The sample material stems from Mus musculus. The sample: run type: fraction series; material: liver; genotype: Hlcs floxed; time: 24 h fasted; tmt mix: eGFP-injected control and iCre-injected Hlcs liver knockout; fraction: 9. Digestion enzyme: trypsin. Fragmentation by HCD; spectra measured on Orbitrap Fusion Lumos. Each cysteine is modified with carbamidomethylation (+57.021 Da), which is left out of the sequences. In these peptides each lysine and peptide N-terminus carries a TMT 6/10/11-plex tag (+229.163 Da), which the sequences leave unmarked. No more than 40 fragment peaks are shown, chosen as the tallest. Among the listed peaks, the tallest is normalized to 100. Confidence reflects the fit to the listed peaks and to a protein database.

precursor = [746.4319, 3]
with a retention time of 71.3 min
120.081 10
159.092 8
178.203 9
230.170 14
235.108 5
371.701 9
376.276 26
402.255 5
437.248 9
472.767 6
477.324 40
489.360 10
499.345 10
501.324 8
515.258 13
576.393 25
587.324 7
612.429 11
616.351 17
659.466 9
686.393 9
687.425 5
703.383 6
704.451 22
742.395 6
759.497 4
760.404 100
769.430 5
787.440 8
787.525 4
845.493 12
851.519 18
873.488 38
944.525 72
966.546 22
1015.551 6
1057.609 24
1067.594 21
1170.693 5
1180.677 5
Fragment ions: 120.081 -> immonium F | 230.170 -> cleaved tag | 376.276 -> y1 | 402.255 -> b2 | 477.324 -> y2 | 501.324 -> b3 | 576.393 -> y3 | 616.351 -> b4 | 687.425 -> y4-NH3 | 703.383 -> b5 | 704.451 -> y4 | 742.395 -> b6-H2O | 760.404 -> b6 | 845.493 -> a7 | 851.519 -> y5 | 873.488 -> b7 | 944.525 -> b8 | 966.546 -> y6 | 1057.609 -> b9 | 1067.594 -> y7 | 1170.693 -> b10 | 1180.677 -> y8
Likeliest peptide: TAVDSGIALLTN[+0.9840]FQVTK
ID confidence: 0.99
PTMs: deamidation on N12
Theoretical neutral mass: 2236.2720 Da
Intensity explained: 78%
Source protein: Carbamoyl-phosphate synthase [ammonia], mitochondrial (Cps1, Q8C196)
Taxon: Mus musculus
Neutral mass: 2236.274 Da
Residues whose order the peaks leave open: T1-A2